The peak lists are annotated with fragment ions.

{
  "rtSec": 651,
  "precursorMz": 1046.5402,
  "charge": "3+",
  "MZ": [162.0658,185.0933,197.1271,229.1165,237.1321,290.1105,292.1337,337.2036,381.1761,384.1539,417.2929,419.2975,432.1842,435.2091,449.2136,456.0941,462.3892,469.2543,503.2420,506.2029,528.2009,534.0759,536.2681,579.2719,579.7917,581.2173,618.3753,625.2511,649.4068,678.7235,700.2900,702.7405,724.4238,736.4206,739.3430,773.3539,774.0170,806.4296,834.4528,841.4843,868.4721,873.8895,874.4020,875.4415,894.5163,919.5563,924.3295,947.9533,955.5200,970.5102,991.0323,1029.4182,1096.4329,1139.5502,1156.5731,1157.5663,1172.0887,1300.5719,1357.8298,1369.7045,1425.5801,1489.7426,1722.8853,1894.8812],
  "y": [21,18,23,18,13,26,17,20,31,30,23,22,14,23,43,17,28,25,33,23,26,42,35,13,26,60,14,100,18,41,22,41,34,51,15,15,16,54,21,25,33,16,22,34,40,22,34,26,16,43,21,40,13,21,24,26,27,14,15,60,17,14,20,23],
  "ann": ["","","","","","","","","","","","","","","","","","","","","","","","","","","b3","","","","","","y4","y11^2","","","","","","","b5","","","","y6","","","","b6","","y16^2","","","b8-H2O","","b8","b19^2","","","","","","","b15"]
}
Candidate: [TMTpro]-LEASYSDSPPGEEDLLVHVAEGSK[TMTpro]
Match confidence: very likely, 90%
Formula: C125[13C]14H219N29[15N]4O48; Monoisotopic mass: 3136.6061 Da; Mass error: -2.3 ppm; Share of listed intensity explained: 17%; From protein: Autophagy-related protein 9A (ATG9A, Q7Z3C6); Position in protein: 11-34; Stretches of unproven order: L1-A3, S4-Y5, D7-S8, P9-E13, D14-L15, L16-H18, E21-K24

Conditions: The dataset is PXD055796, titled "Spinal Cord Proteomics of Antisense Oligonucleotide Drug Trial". Taxonomy: Homo sapiens. Sample details: run type: fraction series; material: spinal cord tissue; extract: high-pH reversed-phase peptide fraction; fraction: 55. The proteins underwent trypsin digestion. The mass spectrometer used was Orbitrap Astral, with HCD as the fragmentation method.